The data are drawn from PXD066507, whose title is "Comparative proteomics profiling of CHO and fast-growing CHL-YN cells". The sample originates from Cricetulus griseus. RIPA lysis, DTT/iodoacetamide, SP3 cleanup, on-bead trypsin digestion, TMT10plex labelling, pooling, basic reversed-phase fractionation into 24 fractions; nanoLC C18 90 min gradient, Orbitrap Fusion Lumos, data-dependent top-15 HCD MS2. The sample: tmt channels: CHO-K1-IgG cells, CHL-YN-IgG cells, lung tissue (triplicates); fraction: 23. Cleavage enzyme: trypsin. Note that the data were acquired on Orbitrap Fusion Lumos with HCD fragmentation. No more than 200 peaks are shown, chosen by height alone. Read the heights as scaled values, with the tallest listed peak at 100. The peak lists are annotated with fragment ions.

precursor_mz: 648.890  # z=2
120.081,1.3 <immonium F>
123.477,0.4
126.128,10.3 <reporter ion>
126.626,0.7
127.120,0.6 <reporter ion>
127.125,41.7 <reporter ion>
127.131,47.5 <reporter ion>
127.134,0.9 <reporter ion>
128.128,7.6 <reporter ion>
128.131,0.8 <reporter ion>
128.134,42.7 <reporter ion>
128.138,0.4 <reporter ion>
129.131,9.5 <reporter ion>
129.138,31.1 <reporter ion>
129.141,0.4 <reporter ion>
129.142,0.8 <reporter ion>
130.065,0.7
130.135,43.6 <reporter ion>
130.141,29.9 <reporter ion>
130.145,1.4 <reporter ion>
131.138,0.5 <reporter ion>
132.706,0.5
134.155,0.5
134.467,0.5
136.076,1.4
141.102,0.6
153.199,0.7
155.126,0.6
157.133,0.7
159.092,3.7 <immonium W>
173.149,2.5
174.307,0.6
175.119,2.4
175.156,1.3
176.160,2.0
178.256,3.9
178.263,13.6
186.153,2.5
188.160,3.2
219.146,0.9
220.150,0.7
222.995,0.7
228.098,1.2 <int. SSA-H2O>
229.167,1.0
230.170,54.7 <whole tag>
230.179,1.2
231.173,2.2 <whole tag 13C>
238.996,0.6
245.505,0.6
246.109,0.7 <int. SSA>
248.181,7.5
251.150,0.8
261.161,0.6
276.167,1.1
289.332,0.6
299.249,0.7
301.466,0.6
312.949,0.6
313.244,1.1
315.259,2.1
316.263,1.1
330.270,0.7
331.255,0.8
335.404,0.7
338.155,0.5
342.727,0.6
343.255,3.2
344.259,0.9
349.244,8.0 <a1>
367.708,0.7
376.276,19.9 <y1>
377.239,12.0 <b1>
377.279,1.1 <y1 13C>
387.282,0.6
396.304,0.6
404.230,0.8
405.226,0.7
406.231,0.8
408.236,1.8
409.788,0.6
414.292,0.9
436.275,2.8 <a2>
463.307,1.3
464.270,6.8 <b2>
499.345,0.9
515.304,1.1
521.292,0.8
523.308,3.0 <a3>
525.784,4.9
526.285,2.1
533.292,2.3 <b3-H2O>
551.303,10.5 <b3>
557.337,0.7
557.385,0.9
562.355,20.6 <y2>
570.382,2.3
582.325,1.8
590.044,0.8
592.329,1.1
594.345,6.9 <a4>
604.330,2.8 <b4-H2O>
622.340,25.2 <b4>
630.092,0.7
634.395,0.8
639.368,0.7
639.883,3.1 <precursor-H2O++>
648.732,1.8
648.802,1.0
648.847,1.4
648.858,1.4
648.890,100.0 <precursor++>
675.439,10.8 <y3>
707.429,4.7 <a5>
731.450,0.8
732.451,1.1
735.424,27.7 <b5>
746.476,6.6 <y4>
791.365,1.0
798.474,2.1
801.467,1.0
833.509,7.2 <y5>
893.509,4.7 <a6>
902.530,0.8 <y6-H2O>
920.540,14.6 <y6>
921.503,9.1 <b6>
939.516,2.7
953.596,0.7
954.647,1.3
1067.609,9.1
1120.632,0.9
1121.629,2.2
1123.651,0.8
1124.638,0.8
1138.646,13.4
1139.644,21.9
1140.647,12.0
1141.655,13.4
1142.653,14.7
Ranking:
  [+229.1629]-FSSALWK[+229.1629]: 99%
Mods: a TMT 6/10/11-plex tag on the N-terminus and a TMT 6/10/11-plex tag on K7 | Molecular formula: C57[13C]8H99N11[15N]2O14 | Monoisotopic mass: 1295.7644 Da | Measured neutral mass: 1295.765 Da | Residues the ladder does not order: none